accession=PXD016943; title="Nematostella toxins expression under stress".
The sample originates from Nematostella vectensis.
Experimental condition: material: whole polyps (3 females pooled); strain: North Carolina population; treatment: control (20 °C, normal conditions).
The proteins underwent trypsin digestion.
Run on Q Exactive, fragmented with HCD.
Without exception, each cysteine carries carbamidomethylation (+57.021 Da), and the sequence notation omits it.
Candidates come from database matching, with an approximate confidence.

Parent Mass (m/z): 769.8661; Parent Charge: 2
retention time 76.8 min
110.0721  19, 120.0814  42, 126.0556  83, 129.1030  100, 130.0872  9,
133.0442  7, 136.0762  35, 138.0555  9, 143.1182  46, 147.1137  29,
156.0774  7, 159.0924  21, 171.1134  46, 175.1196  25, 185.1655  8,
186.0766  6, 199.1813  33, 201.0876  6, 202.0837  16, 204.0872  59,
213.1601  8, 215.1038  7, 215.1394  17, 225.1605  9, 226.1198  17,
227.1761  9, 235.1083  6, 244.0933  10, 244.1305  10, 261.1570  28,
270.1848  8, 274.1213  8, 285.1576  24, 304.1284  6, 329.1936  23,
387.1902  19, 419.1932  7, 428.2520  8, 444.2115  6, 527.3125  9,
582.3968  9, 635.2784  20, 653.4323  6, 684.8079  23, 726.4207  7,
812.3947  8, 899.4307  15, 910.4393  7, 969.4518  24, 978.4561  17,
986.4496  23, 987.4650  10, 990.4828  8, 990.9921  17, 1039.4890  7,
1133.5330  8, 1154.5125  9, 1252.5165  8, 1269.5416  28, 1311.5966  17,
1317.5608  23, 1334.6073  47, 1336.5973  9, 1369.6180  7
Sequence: GLVDDEFKNEMNK (confidence 0.99)
Molecular formula: C65H103N17O24S | Theoretical neutral mass: 1537.7083 Da | Mass error: +6.1 ppm | Explained intensity: 35% | Bonds covered: 8 of 12 | Precursor neutral mass: 1537.718 Da | Order taken from the database: G1-L2, F7-K8, N9-M11
Explained peaks: 129.1030 is y1-H2O, 171.1134 is b2, 143.1182 is a2, 120.0814 is imm F, 147.1137 is y1, 1269.5416 is y10, 261.1570 is y2, 684.8079 is y11²⁺, 635.2784 is y5, 244.1305 is y2-NH3, 1154.5125 is y9, 130.0872 is y1-NH3, 270.1848 is b3, 1252.5165 is y10-NH3, 910.4393 is y7, 1039.4890 is y8, 444.2115 is b8-NH3²⁺